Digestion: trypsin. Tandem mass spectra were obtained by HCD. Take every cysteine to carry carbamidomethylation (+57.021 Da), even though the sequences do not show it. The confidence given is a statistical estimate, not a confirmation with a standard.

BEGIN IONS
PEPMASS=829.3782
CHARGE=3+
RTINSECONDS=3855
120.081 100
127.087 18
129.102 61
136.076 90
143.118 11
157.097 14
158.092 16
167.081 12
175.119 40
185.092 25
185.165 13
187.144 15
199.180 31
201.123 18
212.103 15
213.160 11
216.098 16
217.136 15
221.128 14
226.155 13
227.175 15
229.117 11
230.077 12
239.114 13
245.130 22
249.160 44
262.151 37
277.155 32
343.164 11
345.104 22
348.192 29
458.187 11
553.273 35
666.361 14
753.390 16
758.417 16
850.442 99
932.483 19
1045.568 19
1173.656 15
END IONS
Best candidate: IYAMFTNTDESTFDPSIGAYSR
Certainty: 90%
Modified residues: none
Chemical formula: C110H160N26O38S
Explained intensity: 61%
Cleavages seen: 8 of 21
Measured neutral mass: 2485.113 Da
Annotation: 175.119 -> y(1), 262.151 -> y(2), 553.273 -> y(5), 666.361 -> y(6), 753.390 -> y(7), 850.442 -> y(8), 277.155 -> b(2), 348.192 -> b(3), 158.092 -> y(1)-17, 249.160 -> a(2), 157.097 -> PS-28 internal, 167.081 -> PS-18 internal, 185.092 -> PS internal, 201.123 -> SI internal, 216.098 -> TN internal, 120.081 -> Imm-F, 136.076 -> Imm-Y